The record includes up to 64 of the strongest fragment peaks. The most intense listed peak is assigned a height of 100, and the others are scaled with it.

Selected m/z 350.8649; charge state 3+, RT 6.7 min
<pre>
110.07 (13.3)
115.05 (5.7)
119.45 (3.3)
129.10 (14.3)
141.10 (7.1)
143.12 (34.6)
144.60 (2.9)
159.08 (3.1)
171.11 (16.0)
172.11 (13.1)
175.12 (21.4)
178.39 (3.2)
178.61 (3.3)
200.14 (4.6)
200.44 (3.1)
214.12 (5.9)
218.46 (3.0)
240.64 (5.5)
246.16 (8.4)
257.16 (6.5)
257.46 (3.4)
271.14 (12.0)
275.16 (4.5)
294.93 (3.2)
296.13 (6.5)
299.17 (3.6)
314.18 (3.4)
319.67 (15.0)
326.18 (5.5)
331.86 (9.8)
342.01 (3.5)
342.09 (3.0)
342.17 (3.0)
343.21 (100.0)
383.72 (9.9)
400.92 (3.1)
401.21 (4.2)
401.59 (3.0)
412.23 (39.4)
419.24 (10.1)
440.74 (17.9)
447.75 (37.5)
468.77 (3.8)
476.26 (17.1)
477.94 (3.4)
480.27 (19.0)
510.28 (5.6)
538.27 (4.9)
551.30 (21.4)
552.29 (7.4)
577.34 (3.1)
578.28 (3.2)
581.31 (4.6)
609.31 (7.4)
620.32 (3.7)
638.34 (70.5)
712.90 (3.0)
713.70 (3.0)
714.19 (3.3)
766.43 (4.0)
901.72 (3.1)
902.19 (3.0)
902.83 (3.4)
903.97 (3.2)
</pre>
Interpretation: VAK(gg)SAHPAR (prob. 99%)
Chemical formula: C44H75N17O13
Intensity explained: 59%
Bond coverage: 8 of 8
Protein match: H/ACA ribonucleoprotein complex subunit NOP10 (A0A0F7SYB5)
Residues: 26-34
Protein's organism: Phaffia rhodozyma
Measured neutral mass: 1049.573 Da
What each peak is:
<pre>
110.07 (13.3) [Imm-H]
115.05 (5.7) [n/a]
119.45 (3.3) [n/a]
129.10 (14.3) [n/a]
141.10 (7.1) [n/a]
143.12 (34.6) [a2]
144.60 (2.9) [n/a]
159.08 (3.1) [int(SA)]
171.11 (16.0) [b2]
172.11 (13.1) [y3++]
175.12 (21.4) [y1]
178.39 (3.2) [n/a]
178.61 (3.3) [n/a]
200.14 (4.6) [n/a]
200.44 (3.1) [n/a]
214.12 (5.9) [n/a]
218.46 (3.0) [n/a]
240.64 (5.5) [y4++]
246.16 (8.4) [y2]
257.16 (6.5) [n/a]
257.46 (3.4) [n/a]
271.14 (12.0) [n/a]
275.16 (4.5) [n/a]
294.93 (3.2) [n/a]
296.13 (6.5) [int(SAH)]
299.17 (3.6) [n/a]
314.18 (3.4) [int(AK(gg))]
319.67 (15.0) [y6++]
326.18 (5.5) [y3-NH3]
331.86 (9.8) [n/a]
342.01 (3.5) [n/a]
342.09 (3.0) [n/a]
342.17 (3.0) [n/a]
343.21 (100.0) [y3]
383.72 (9.9) [n/a]
400.92 (3.1) [n/a]
401.21 (4.2) [int(AK(gg)S)]
401.59 (3.0) [n/a]
412.23 (39.4) [n/a]
419.24 (10.1) [n/a]
440.74 (17.9) [y7++]
447.75 (37.5) [n/a]
468.77 (3.8) [n/a]
476.26 (17.1) [y8++]
477.94 (3.4) [n/a]
480.27 (19.0) [y4]
510.28 (5.6) [n/a]
538.27 (4.9) [int(K(gg)SAH)]
551.30 (21.4) [y5]
552.29 (7.4) [n/a]
577.34 (3.1) [n/a]
578.28 (3.2) [n/a]
581.31 (4.6) [n/a]
609.31 (7.4) [n/a]
620.32 (3.7) [y6-H2O]
638.34 (70.5) [y6]
712.90 (3.0) [n/a]
713.70 (3.0) [n/a]
714.19 (3.3) [n/a]
766.43 (4.0) [n/a]
901.72 (3.1) [n/a]
902.19 (3.0) [n/a]
902.83 (3.4) [n/a]
903.97 (3.2) [n/a]
</pre>

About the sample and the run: Source species: Phaffia rhodozyma. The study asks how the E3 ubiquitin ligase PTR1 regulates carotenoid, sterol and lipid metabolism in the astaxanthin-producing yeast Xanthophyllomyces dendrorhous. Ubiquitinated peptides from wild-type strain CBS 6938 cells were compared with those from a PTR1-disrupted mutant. Conditions of this sample: strain: CBS 6938; genotype: wild type; material: cells; time: 12 h culture; extract: K-ε-GG ubiquitin remnant peptide enrichment. Enzyme: trypsin. Data were collected with HCD fragmentation on Q Exactive HF-X.